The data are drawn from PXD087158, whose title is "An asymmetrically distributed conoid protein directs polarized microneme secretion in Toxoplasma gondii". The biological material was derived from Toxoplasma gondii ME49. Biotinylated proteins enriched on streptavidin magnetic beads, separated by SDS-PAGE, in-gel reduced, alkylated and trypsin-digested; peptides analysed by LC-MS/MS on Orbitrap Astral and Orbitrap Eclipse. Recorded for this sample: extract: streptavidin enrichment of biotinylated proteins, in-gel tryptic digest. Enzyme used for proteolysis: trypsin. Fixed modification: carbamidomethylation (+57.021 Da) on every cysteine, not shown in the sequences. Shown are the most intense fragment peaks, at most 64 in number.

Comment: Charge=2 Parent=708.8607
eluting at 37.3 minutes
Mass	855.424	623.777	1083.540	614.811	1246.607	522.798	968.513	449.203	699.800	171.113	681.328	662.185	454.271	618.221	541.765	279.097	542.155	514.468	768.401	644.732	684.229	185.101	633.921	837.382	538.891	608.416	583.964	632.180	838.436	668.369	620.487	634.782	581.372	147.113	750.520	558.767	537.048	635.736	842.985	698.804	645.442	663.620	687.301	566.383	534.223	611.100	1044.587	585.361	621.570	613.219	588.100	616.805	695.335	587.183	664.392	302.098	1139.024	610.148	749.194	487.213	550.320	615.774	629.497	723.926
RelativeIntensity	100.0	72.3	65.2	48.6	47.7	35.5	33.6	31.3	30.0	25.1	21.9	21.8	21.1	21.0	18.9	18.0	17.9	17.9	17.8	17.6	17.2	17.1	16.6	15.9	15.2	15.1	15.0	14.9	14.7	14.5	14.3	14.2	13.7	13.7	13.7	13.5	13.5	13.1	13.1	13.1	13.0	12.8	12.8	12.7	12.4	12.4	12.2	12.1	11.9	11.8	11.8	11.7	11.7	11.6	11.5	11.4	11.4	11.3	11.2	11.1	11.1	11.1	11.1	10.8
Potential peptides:
1. GIYDLSNEAHGIK	almost certain, 99%
Formula: C62H97N17O21; Species: Toxoplasma gondii; Observed mass: 1415.707 Da; Stretches of unproven order: G1-I2, N7-I12
Peak labels: 147.113 [y1], 171.113 [b2], 449.203 [b4], 768.401 [y7], 855.424 [y8], 968.513 [y9], 1083.540 [y10], 1246.607 [y11]